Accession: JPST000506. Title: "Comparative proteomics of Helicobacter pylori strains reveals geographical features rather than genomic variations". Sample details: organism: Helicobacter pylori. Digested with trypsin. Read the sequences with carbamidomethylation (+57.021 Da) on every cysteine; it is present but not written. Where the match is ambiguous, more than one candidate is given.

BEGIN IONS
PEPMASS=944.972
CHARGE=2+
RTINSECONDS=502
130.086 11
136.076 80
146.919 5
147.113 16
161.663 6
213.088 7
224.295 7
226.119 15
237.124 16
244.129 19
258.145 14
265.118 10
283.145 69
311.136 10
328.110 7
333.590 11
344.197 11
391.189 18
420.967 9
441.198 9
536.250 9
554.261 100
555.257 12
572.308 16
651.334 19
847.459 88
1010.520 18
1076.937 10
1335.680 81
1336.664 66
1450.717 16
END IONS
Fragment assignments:
147.11 y1 +K
391.19 y3 +DE
651.33 y5 +FI
847.46 y7 +PV
1010.52 y8 +Y
1335.68 y11 +PDL
1450.72 y12 +D
311.14 b2 +YF
554.26 b4 +KD
130.09 y1-NH3
258.15 y2-H2O
536.25 b4-H2O
283.15 a2
213.09 internal DP
244.13 internal KD
344.20 internal PVF
441.20 internal DPDL
572.31 internal PVFID
136.08 immonium Y
Matches:
  YFKDPDLYPVFIDEK (99%)
Elemental formula: C92H129N17O26 | Monoisotopic mass: 1887.9295 Da | Bond coverage: 8 of 14 | Protein: Aspartyl/glutamyl-tRNA(Asn/Gln) amidotransferase subunit B (gatB, O25372) | Taxon: Helicobacter pylori | Precursor neutral mass: 1887.929 Da | Order not fixed by the main ion series: Y1-F2, P5-L7, P9-V10, F11-I12, D13-E14